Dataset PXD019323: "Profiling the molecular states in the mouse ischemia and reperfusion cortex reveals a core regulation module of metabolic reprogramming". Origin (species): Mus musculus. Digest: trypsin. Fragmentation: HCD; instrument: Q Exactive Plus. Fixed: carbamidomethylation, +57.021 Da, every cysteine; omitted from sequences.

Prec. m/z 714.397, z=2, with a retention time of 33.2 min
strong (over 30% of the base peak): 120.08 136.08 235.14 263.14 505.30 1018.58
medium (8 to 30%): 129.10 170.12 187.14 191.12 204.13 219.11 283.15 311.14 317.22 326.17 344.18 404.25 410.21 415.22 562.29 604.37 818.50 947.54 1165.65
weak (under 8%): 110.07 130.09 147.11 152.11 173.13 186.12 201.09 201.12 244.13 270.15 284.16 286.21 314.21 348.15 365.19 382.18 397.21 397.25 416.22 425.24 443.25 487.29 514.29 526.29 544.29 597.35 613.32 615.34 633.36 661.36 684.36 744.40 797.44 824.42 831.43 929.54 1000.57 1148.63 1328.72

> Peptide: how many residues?
Residues: 12.

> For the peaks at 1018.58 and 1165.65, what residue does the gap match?
The spacing of 147.07 matches phenylalanine (F), whose residue mass is 147.07.

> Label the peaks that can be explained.
F immonium = 120.08; y1-H2O+ = 129.10; y1-NH3+ = 130.09; Y immonium = 136.08; y1+ = 147.11; int(VT-CO) = 173.13; y2-H2O+ = 186.12; int(FA-CO) = 191.12; int(AE) = 201.09; int(VT) = 201.12; y2+ = 204.13; int(FA) = 219.11; a2+ = 235.14; b2+ = 263.14; int(YF-CO) = 283.15; int(K[+86.0368]V-CO) = 286.21; int(YF) = 311.14; int(K[+86.0368]V) = 314.21; y3+ = 317.22; int(EK[+86.0368]-H2O) = 326.17; int(EK[+86.0368]) = 344.18; int(FAE) = 348.15; int(YFA) = 382.18; y4+ = 404.25; b3+ = 410.21; int(EK[+86.0368]V-H2O) = 425.24; int(EK[+86.0368]V) = 443.25; y5-H2O+ = 487.29; y5+ = 505.30; int(AEK[+86.0368]V) = 514.29; int(FAEK[+86.0368]) = 562.29; y6+ = 604.37; y7+ = 818.50; b6+ = 824.42; y8-H2O+ = 929.54; y8+ = 947.54; y9-H2O+ = 1000.57; y9+ = 1018.58; y10-NH3+ = 1148.63; y10+ = 1165.65; y11+ = 1328.72

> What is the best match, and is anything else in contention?
VYFAEK[+86.0368]VTSLGK - good, 90%

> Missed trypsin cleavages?
Count: 0.

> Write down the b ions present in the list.
b2, b3 and b6.